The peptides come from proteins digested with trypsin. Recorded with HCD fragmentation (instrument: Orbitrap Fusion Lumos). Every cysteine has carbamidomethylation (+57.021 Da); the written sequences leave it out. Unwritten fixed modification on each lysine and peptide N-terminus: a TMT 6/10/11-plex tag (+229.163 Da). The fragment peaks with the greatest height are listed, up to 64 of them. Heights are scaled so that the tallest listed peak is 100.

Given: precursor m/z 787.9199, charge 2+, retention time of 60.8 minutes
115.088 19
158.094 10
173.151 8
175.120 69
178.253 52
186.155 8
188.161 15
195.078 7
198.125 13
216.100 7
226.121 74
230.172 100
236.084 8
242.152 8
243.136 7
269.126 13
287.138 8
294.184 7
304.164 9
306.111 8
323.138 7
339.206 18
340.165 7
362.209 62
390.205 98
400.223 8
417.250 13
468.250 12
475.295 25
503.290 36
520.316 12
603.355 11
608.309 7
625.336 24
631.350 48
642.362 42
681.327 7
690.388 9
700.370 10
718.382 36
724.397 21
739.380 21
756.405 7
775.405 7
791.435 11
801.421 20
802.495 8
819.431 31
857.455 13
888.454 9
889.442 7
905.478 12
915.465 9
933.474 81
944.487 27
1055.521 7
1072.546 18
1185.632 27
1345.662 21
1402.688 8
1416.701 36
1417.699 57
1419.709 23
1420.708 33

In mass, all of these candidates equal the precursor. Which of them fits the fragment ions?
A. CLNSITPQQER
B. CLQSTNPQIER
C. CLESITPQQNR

B
The matched b and y ions number 6 for A, 15 for B and 6 for C.

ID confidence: confident
Assignments: 158.094: y1-NH3+, 175.120: y1+, 198.125: PQ-CO internal, 216.100: QS internal, 226.121: PQ internal, 230.172: tag ion, 242.152: LQ internal, 243.136: IE internal, 287.138: y2-NH3+, 304.164: y2+, 339.206: PQI internal, 340.165: NPQ internal, 362.209: a1+, 390.205: b1+, 400.223: y3-NH3+, 417.250: y3+, 468.250: PQIE internal, 475.295: a2+, 503.290: b2+, 603.355: a3+, 625.336: y5-NH3+, 631.350: b3+, 642.362: y5+, 690.388: a4+, 700.370: b4-H2O+, 718.382: b4+, 739.380: y6-NH3+, 756.405: y6+, 791.435: a5+, 801.421: b5-H2O+, 819.431: b5+, 857.455: y7+, 905.478: a6+, 915.465: b6-H2O+, 933.474: b6+, 944.487: y8+, 1055.521: y9-NH3+, 1072.546: y9+, 1185.632: y10+